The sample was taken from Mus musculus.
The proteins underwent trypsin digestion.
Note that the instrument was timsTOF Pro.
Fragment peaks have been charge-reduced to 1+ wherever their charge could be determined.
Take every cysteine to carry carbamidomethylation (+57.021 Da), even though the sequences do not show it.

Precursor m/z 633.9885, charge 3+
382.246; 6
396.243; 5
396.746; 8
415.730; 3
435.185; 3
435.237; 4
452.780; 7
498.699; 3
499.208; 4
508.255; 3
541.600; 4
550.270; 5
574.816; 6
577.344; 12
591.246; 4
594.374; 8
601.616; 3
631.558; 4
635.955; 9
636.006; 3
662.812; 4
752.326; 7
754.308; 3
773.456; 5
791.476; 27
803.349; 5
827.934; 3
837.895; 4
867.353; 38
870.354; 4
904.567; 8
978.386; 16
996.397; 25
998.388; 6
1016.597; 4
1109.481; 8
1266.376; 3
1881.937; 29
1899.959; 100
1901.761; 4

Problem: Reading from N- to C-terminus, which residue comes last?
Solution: R = arginine.

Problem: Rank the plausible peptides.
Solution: LIHNVK[+86.0368]IEDDSDM[+15.9949]IR (90%)

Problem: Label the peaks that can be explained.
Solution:
m/z 1899.959: p
m/z 867.353: y7
m/z 791.476: b6
m/z 996.397: y8
m/z 978.386: y8-H2O
m/z 577.344: b5
m/z 1109.481: y9
m/z 904.567: b7
m/z 752.326: y6
m/z 452.780: b7++
m/z 574.816: b9++
m/z 773.456: b6-H2O
m/z 550.270: y4
m/z 803.349: y7-CH4SO
m/z 396.243: b6++
m/z 1016.597: b8-NH3
m/z 435.237: y3
m/z 498.699: y8++

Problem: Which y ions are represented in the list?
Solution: y3, y4, y6, y7, y8 and y9.

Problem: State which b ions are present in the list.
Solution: b5, b6, b7 and b9.

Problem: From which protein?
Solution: Syntaxin-binding protein 3 (Stxbp3, Q60770), residues 426 to 440.

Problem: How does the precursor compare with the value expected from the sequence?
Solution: The calculated m/z comes out at 633.9875, for an error of +1.5 ppm.